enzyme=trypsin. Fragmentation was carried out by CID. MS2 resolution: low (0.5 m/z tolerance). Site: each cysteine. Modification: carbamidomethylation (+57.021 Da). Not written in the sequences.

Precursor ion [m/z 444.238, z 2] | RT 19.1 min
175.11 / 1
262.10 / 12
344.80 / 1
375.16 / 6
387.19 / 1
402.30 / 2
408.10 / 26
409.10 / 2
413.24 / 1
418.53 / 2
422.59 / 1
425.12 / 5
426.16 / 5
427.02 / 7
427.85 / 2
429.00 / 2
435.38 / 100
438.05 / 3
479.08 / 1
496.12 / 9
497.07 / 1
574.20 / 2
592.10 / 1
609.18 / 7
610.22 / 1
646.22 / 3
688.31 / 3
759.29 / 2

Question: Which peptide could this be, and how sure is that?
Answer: QANQALSR
Assignment confidence: confident, 99%

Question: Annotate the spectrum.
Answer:
m/z 262.10: y2
m/z 375.16: y3
m/z 688.31: y6
m/z 759.29: y7
m/z 425.12: b4-17
m/z 496.12: b5-17
m/z 609.18: b6-17
m/z 435.38: prec-18^2+
m/z 497.07: b5-17 iso1
m/z 610.22: b6-17 iso1